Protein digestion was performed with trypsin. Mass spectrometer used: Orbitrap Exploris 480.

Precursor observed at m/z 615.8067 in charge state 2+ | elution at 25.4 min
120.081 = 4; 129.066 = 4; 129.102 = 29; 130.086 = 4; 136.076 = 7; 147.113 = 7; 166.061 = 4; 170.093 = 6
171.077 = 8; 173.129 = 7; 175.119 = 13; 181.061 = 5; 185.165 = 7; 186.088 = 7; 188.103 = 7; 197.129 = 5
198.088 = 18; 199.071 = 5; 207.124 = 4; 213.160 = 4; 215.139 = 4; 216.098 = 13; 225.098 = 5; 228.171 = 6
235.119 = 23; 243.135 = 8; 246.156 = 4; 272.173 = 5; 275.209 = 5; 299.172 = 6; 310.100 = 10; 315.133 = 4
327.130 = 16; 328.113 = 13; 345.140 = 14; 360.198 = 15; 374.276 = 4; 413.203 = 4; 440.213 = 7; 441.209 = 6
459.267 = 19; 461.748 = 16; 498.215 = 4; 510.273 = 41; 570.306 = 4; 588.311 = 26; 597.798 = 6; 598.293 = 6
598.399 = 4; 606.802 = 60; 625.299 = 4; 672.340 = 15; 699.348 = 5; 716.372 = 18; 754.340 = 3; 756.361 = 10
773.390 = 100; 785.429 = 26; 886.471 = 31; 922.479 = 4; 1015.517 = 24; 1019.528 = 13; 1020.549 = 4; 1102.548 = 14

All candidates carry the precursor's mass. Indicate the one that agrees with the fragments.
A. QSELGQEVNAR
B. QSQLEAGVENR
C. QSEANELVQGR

A
For the b and y ions, the match counts are 12 for A, 4 for B and 8 for C.

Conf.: 99%
Marked peaks:
175.119: y1
186.088: int(GQ)
188.103: a2
198.088: b2-H2O
199.071: b2-NH3
215.139: int(EL-CO)
216.098: b2
243.135: int(EL)
246.156: y2
299.172: int(LGQ)
315.133: int(GQE)
327.130: b3-H2O
328.113: b3-NH3
345.140: b3
360.198: y3
440.213: b4-H2O
459.267: y4
498.215: b5-NH3
588.311: y5
606.802: precursor-H2O 2+
625.299: b6-H2O
699.348: y6-NH3
716.372: y6
754.340: b7-H2O
756.361: y7-NH3
773.390: y7
886.471: y8
1015.517: y9
1102.548: y10